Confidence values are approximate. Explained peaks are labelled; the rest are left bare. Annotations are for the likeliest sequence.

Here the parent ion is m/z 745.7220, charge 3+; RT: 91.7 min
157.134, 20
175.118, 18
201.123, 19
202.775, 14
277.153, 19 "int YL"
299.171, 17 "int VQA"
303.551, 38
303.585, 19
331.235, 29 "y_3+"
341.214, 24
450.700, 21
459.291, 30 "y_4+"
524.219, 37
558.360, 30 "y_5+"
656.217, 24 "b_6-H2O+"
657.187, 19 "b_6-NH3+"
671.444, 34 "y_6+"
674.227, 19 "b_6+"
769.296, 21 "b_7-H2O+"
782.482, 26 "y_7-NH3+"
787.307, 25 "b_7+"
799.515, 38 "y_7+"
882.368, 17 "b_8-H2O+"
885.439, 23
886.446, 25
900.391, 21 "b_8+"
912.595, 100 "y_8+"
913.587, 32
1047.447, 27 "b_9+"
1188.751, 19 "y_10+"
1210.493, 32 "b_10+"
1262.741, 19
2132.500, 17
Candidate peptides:
* QADDEDLLM[Oxidation]YLLQLVQALK, confident
Mods: oxidation on M9; Calculated monoisotopic mass: 2234.1504 Da; Share of listed intensity explained: 63%; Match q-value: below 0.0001; From protein: Phosphatidylinositol 3-kinase catalytic subunit type 3 (PIK3C3, A5PJQ9); Species: Bos taurus; Measured neutral mass: 2234.144 Da; Residues whose order the peaks leave open: Q1-D6, A17-K19

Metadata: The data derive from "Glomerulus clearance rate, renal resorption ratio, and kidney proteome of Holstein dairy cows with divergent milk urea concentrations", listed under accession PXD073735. The sample is from Bos taurus. Sample details: strain: German Holstein; material: kidney cortex and medulla; medium: total mixed ration, 15% crude protein. Protease used: trypsin. Instrument | Q Exactive HF.